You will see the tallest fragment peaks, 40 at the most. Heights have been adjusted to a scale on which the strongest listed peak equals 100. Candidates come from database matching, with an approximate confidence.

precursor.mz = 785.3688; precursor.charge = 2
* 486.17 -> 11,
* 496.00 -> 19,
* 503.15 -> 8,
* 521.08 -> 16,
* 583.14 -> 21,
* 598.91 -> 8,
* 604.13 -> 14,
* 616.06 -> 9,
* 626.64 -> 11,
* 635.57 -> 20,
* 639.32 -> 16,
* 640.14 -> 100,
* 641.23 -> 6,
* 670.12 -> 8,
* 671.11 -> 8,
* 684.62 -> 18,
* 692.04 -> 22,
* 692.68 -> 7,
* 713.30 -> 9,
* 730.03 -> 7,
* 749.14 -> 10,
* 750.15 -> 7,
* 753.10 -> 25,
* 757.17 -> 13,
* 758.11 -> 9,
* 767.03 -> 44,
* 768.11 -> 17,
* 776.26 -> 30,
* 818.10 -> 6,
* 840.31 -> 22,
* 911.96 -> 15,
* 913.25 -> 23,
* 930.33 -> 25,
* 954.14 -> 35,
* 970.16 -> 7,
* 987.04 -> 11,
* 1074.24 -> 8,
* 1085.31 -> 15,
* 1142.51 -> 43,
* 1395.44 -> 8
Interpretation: GELQGMNSIGSGYTR [secure]
Elemental formula: C64H104N20O24S
Calculated monoisotopic mass: 1568.7253 Da
Matched intensity: 67%
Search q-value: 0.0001
Peak labels:
  640.14 y(6)
  1142.51 y(11)
  954.14 y(9)
  776.26 parent-H2O++
  753.10 y(7)
  930.33 b(9)
  913.25 b(9)-NH3
  692.04 y(13)++
  840.31 y(8)
  583.14 y(5)
  635.57 y(12)++
  496.00 y(4)
  1085.31 y(10)
  757.17 y(14)++
  626.64 y(12)-H2O++
  616.06 b(6)
  1395.44 b(14)
  1074.24 b(11)
  598.91 b(6)-NH3
  730.03 b(7)
  970.16 b(10)-NH3
  641.23 y(6) iso1

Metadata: Digestion enzyme: trypsin. How were the spectra acquired? On Orbitrap Fusion Lumos, using CID. Low-resolution MS/MS; allow 0.5 m/z on fragment masses.